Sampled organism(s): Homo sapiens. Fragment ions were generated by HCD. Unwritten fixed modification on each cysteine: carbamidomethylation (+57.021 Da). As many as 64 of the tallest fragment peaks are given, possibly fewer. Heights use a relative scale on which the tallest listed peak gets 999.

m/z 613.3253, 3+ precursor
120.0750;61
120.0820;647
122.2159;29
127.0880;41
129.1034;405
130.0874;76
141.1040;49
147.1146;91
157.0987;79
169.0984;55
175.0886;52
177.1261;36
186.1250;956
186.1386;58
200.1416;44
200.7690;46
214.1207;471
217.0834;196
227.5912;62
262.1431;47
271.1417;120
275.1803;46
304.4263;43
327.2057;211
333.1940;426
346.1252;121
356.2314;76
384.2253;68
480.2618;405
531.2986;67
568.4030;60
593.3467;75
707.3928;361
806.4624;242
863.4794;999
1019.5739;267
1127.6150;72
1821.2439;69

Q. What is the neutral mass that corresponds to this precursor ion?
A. First m/z − 1.00728, then × 3: 1836.954 Da.

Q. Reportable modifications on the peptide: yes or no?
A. Modifications to report: none.

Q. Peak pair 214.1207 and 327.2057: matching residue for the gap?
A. Observed difference: 113.0850. Matching residue: leucine or isoleucine (L/I). Residue mass: 113.0841.

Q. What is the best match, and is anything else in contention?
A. NVISEEFGVGVNIFWK
Probability: 99%

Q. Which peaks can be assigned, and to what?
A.
  863.48 y_7+
  186.13 a_2+
  120.08 immonium F
  214.12 b_2+
  333.19 y_2+
  480.26 y_3+
  129.10 y_1-H2O+
  707.39 y_5+
  1019.57 y_9+
  806.46 y_6+
  327.21 b_3+
  217.08 int(SE)
  346.13 int(SEE)
  271.14 int(GVN)
  147.11 y_1+
  157.10 int(GV)
  130.09 y_1-NH3+
  593.35 y_4+
  384.23 int(GVNI)

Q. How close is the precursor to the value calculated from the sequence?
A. The mass error is +7.1 ppm, as the calculated m/z is 613.3210.